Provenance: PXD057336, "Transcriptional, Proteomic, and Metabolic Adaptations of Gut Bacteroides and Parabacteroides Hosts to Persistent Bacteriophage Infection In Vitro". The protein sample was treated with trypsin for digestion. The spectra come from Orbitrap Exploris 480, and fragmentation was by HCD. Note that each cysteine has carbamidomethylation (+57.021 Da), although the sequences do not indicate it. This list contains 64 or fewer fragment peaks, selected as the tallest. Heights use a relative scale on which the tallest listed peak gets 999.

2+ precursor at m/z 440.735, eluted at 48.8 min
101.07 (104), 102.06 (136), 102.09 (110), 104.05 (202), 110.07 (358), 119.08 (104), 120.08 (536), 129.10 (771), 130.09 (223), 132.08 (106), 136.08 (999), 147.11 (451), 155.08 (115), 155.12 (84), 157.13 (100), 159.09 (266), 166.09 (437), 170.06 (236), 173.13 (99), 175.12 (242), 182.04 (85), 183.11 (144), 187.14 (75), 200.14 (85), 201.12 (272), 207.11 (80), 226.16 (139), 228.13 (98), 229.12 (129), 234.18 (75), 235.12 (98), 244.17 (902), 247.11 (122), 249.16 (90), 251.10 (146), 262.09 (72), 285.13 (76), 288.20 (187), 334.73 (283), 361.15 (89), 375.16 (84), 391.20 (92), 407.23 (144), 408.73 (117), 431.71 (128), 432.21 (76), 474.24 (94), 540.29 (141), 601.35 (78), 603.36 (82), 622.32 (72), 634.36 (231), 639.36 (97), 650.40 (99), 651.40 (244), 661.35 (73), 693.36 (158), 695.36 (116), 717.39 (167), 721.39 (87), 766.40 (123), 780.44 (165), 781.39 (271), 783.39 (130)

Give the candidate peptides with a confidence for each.
VM[+15.9949]NLYPK
ID confidence: 0.99

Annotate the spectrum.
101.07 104 none
102.06 136 none
102.09 110 none
104.05 202 immonium M
110.07 358 none
119.08 104 none
120.08 536 none
129.10 771 y1-H2O
130.09 223 y1-NH3
132.08 106 none
136.08 999 immonium Y
147.11 451 y1
155.08 115 none
155.12 84 none
157.13 100 none
159.09 266 none
166.09 437 none
170.06 236 none
173.13 99 none
175.12 242 none
182.04 85 none
183.11 144 b2-CH4SO
187.14 75 none
200.14 85 none
201.12 272 none
207.11 80 none
226.16 139 y2-H2O
228.13 98 none
229.12 129 none
234.18 75 none
235.12 98 none
244.17 902 y2
247.11 122 b2
249.16 90 none
251.10 146 none
262.09 72 none
285.13 76 none
288.20 187 none
334.73 283 none
361.15 89 b3
375.16 84 none
391.20 92 y6++
407.23 144 y3
408.73 117 precursor-CH4SO++
431.71 128 none
432.21 76 none
474.24 94 b4
540.29 141 none
601.35 78 none
603.36 82 none
622.32 72 none
634.36 231 y5
639.36 97 none
650.40 99 none
651.40 244 none
661.35 73 none
693.36 158 none
695.36 116 none
717.39 167 y6-CH4SO
721.39 87 none
766.40 123 none
780.44 165 none
781.39 271 y6
783.39 130 none

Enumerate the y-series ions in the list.
y1, y2, y3, y5 and y6.